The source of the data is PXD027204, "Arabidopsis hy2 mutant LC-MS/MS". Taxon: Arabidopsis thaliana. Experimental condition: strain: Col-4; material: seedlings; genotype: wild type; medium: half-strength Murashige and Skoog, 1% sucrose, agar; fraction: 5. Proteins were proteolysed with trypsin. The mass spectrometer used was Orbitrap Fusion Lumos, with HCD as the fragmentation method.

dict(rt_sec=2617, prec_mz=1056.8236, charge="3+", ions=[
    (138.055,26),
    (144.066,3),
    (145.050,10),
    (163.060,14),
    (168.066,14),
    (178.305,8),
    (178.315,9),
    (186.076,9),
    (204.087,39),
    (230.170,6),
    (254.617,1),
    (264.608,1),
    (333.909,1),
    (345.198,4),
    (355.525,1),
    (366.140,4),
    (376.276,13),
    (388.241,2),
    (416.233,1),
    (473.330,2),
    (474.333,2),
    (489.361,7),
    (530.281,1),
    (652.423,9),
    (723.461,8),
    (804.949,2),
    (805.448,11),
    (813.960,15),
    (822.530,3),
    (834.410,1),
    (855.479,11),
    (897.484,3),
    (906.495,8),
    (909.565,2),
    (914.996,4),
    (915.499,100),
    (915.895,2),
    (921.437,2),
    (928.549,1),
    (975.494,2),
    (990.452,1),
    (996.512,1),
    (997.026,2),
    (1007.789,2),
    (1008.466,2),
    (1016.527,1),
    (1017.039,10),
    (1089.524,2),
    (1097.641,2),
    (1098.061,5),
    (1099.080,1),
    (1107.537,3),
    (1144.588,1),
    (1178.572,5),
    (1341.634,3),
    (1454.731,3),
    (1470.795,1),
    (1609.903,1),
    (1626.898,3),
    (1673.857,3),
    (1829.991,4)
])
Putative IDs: {"[TMT6plex]-DAN[Glycan:HexNAc2Hex7]TSSVAYIK[TMT6plex] selected as M+1": "90%"}
Modified residues: a TMT 6/10/11-plex tag on the N-terminus, an N-glycan of composition HexNAc2Hex7 on N3 and a TMT 6/10/11-plex tag on K11
Elemental formula: C124[13C]8H217N17[15N]2O68
Calculated monoisotopic mass: 3166.4315 Da
Share of listed intensity explained: 69%
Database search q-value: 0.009
Identified fragments: 138.055: oxonium HexNAc fragment, 144.066: oxonium HexNAc fragment, 168.066: oxonium HexNAc-2H2O, 186.076: oxonium HexNAc-H2O, 204.087: oxonium HexNAc, 230.170: whole tag, 345.198: b(1), 366.140: oxonium HexHexNAc, 376.276: y(1), 388.241: a(2), 416.233: b(2), 489.361: y(2), 530.281: b(3), 652.423: y(3), 723.461: y(4), 813.960: Y0^2+, 822.530: y(5), 909.565: y(6), 915.499: Y1^2+, 975.494: b(8), 1017.039: Y2^2+, 1097.641: y(8), 1098.061: Y3^2+, 1829.991: Y1